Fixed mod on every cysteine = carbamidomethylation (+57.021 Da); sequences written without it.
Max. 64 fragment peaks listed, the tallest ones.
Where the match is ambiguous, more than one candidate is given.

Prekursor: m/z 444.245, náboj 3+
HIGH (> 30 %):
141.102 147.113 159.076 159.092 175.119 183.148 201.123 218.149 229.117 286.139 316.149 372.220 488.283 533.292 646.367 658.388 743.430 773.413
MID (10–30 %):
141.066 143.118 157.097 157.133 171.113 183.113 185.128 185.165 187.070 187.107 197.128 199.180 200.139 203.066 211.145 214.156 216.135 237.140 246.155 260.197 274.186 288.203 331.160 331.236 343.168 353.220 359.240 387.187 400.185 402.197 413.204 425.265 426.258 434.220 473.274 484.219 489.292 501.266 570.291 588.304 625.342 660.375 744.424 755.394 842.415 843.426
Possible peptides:
  SKDAVSPLSDLAK: almost certain, 99%
Chemical formula: C57H99N15O21
Calculated mass: 1329.7140 Da
Share of listed intensity explained: 36%
Cleavages seen: 10 of 12
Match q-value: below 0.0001
Observed mass: 1329.713 Da
Residues the ladder does not order: S1-K2, S9-D10
Peak labels: 147.113 y1, 218.149 y2, 331.236 y3, 533.292 y5, 646.367 y6, 743.430 y7, 372.220 y7++, 216.135 b2, 331.160 b3, 402.197 b4, 501.266 b5, 588.304 b6, 200.139 y2-H2O, 201.123 y2-NH3, 570.291 b6-H2O, 286.139 b6-NH3++, 473.274 a5, 316.149 int(LSD), 387.187 int(SDLA), 413.204 int(PLSD)

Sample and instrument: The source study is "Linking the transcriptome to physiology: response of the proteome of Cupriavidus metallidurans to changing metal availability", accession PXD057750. Species of origin: Cupriavidus metallidurans CH34. Conditions of this sample: medium: Tris-buffered mineral salt medium with sodium gluconate. Proteolytic enzyme: trypsin. Acquired on Orbitrap Exploris 480 with HCD.